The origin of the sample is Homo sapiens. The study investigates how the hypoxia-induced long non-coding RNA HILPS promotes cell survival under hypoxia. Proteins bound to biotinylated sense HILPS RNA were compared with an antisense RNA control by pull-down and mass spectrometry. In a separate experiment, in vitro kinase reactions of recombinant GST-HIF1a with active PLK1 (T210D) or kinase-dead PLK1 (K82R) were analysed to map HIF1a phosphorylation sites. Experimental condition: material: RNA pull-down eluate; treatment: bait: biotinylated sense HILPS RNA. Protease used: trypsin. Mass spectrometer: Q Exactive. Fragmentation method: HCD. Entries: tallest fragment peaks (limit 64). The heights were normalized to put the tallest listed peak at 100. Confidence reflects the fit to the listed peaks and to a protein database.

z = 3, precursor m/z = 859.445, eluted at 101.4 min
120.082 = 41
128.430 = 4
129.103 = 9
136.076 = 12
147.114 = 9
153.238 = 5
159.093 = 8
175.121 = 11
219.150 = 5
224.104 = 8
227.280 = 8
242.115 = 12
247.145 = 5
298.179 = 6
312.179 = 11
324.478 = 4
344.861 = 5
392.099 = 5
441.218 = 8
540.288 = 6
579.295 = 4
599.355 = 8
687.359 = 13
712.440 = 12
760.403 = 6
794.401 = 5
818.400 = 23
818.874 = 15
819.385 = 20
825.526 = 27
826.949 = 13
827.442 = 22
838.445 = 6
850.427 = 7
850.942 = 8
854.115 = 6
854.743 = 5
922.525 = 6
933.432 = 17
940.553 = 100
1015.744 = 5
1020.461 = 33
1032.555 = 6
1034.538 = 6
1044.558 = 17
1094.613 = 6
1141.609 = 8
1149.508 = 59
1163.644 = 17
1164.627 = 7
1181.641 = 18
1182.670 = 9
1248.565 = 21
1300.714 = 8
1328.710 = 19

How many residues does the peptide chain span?
22 residues long.

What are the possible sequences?
ERISLLLDPGSFVESDMFVEHR
Estimated probability: 90%

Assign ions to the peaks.
175.12 = y1 | 312.18 = y2 | 441.22 = y3 | 540.29 = y4 | 687.36 = y5 | 818.40 = y6 | 933.43 = y7 | 1020.46 = y8 | 1149.51 = y9 | 1248.57 = y10 | 818.87 = y14^2 | 599.36 = b5 | 712.44 = b6 | 825.53 = b7 | 940.55 = b8 | 1094.61 = b10 | 1181.64 = b11 | 1328.71 = b12 | 922.53 = b8-H2O | 1163.64 = b11-H2O | 1164.63 = b11-NH3 | 219.15 = FV-CO internal | 224.10 = PGS-H2O internal | 242.12 = PGS internal | 247.15 = FV internal | 120.08 = immonium F

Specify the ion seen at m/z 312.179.
m/z 312.179 represents y2, namely the last 2 residues (HR), charge 1+.

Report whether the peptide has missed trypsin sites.
1 left uncut: after R2.

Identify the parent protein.
Propionyl-CoA carboxylase beta chain, mitochondrial (PCCB, P05166), residues 68 to 89.